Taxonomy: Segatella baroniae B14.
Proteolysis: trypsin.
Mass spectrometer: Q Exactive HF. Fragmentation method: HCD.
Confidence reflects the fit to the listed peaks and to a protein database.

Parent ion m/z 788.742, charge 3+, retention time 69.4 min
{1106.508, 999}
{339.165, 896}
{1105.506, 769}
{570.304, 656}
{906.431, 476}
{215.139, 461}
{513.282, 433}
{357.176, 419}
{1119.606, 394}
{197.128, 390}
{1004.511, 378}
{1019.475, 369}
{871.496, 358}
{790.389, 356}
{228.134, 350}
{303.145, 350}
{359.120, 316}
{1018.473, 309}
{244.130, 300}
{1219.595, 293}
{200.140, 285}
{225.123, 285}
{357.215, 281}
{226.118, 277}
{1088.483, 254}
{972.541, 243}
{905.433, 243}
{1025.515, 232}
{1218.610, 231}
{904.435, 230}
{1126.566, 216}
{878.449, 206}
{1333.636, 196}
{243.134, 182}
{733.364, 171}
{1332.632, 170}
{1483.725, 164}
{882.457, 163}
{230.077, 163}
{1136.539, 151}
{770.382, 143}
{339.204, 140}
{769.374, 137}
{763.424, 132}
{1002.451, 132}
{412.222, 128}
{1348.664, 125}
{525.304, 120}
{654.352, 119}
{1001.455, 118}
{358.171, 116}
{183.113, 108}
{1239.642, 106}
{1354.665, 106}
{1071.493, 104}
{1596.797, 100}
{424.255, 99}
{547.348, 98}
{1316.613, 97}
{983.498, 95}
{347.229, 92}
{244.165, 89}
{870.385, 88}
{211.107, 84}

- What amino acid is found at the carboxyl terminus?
  Lysine, K.

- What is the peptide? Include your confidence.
  DKIPADKIEDLTFDTDSISIK (prob. 0.99)

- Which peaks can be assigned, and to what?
  - 347.23: y3+ +SIK
- 547.35: y5+ +SI
- 763.42: y7+ +TD
- 878.45: y8+ +D
- 1025.52: y9+ +F
- 1126.57: y10+ +T
- 1239.64: y11+ +L
- 1354.67: y12+ +D
- 1483.73: y13+ +E
- 1596.80: y14+ +I
- 1004.51: y18++
- 244.13: b2+ +DK
- 357.22: b3+ +I
- 525.30: b5+ +PA
- 733.36: y13-H2O++
- 790.39: y14-NH3++
- 226.12: b2-H2O+
- 339.20: b3-H2O+
- 412.22: int(PADK)
- 654.35: int(PADKIE)
Likely also present: DNEVFTPTDLINAK, 2+, precursor 788.89. Ions: b2+ 230.08, b3+ 359.12, y8+ 871.50, y9+ 972.54, y10+ 1119.61